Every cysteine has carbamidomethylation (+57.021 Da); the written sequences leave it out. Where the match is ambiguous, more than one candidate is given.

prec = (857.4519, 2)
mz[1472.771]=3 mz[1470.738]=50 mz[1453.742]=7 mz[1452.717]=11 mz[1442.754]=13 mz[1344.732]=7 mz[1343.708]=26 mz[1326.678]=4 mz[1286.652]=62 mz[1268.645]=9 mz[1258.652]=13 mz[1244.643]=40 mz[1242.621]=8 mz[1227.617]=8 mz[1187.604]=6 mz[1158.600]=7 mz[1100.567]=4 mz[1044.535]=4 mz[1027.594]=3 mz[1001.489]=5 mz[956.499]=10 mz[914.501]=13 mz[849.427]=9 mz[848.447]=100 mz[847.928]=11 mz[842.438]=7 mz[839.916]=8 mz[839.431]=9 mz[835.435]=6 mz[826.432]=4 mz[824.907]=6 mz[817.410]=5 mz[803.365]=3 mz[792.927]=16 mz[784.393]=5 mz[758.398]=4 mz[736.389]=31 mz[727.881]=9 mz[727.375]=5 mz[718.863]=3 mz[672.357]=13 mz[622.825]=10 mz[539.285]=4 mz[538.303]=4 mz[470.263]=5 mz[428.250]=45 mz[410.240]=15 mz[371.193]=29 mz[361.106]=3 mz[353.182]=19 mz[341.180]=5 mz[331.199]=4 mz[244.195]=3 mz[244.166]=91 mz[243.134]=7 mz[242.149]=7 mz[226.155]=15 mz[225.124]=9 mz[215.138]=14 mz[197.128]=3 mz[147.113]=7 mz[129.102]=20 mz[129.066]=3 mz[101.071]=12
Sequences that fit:
  ELQVGCIRTTQPSPK | confident
Elemental formula: C72H124N22O24S
Calculated monoisotopic mass: 1712.8880 Da
Error: +0.8 ppm
Bond coverage: 13 of 14
Order taken from the database: none
Interpreted peaks:
147.113,y(1)
244.166,y(2)
331.199,y(3)
428.250,y(4)
758.398,y(7)
914.501,y(8)
1027.594,y(9)
1187.604,y(10)
1244.643,y(11)
622.825,y(11)(2+)
1343.708,y(12)
672.357,y(12)(2+)
736.389,y(13)(2+)
792.927,y(14)(2+)
243.134,b(2)
371.193,b(3)
470.263,b(4)
956.499,b(8)
1158.600,b(10)
1286.652,b(11)
1470.738,b(13)
784.393,b(14)(2+)
129.102,y(1)-H2O
226.155,y(2)-H2O
410.240,y(4)-H2O
538.303,y(5)-H2O
539.285,y(5)-NH3
1227.617,y(11)-NH3
1326.678,y(12)-NH3
1453.742,y(13)-H2O
727.375,y(13)-H2O(2+)
727.881,y(13)-NH3(2+)
225.124,b(2)-H2O
353.182,b(3)-H2O
1268.645,b(11)-H2O
1452.717,b(13)-H2O
215.138,a(2)
1258.652,a(11)
848.447,p-H2O(2+)
242.149,LQ internal
101.071,Imm-Q

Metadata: Experimental condition: run type: standard. Precursors were fragmented using HCD. Source: synthetic peptides.